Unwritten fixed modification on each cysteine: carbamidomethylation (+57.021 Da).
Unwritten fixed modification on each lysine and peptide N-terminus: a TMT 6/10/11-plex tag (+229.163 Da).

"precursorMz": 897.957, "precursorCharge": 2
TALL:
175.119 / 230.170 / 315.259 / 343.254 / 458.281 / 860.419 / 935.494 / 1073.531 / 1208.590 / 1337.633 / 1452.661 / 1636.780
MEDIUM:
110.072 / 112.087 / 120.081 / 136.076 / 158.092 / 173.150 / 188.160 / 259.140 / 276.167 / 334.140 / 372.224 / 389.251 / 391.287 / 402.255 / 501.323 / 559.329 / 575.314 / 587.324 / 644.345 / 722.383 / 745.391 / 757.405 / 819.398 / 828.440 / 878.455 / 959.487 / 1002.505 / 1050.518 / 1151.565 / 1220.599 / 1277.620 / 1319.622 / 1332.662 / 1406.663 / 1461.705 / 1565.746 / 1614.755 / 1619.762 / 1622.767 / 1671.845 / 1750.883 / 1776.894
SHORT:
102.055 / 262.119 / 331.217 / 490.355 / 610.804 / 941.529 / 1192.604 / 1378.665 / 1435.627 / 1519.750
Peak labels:
imm. E 102.055
imm. R-NH3 112.087
imm. F 120.081
y1-NH3 158.092
y1 175.119
whole tag 230.170
y2-NH3 259.140
int(NF) 262.119
y2 276.167
a1 315.259
int(FGE) 334.140
b1 343.254
y3-NH3 372.224
y3 389.251
b2 458.281
a3 559.329
y5 575.314
b3 587.324
b4 644.345
y6 722.383
b5 745.391
y7-NH3 819.398
b6 860.419
y8 935.494
b7 959.487
y9 1050.518
b8 1073.531
y10 1151.565
a9 1192.604
y11 1208.590
b9 1220.599
b10 1277.620
y12-H2O 1319.622
y12 1337.633
a11 1378.665
b11 1406.663
y13-NH3 1435.627
y13 1452.661
b12 1519.750
Ranked matches:
#1 IDEGTDVNFGELTR, probability 99%
Modified residues: only the fixed ones; Elemental formula: C74[13C]4H124N19[15N]O28; Calculated mass: 1793.8998 Da; Matched intensity: 80%; Backbone bonds with an ion: 13 of 13; Protein: Probable malate:quinone oxidoreductase 2 (mqo2, P65424); Position in protein: 176-189; Precursor neutral mass: 1793.899 Da; Residues the ladder does not order: none

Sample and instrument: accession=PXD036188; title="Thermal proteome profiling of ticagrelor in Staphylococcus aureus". The sample analysed here came from Staphylococcus aureus. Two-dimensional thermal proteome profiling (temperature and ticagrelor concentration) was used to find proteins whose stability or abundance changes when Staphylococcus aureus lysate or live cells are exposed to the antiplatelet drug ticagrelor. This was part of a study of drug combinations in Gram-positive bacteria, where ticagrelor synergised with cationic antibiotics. The sample: tmt mix: ticagrelor doses and temperatures (2D thermal proteome profiling). Cleaved with trypsin. The peptides were measured on Q Exactive.